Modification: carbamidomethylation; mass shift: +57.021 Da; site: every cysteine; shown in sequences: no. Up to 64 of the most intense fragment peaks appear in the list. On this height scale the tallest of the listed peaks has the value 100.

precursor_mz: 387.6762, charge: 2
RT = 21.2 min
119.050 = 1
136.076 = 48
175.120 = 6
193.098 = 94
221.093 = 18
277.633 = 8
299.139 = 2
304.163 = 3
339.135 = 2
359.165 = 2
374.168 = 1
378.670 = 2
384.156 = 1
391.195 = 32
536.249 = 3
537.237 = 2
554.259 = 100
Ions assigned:
y1 175.120
y2 304.163
y3 391.195
y4 554.259
y4++ 277.633
y5++ 359.165
b2 221.093
b3 384.156
y3-NH3 374.168
y4-H2O 536.249
y4-NH3 537.237
a2 193.098
precursor-H2O++ 378.670
imm(Y) 136.076
Possible sequences:
1) GYYSER (confidence 99%)
Formula: C34H47N9O12 | Theoretical neutral mass: 773.3344 Da | Precursor mass error: +4.4 ppm | Bond coverage: 5 of 5 | Precursor neutral mass: 773.338 Da

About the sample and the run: Sample species: Homo sapiens. Proteins were digested with trypsin. Precursor fragmentation: HCD.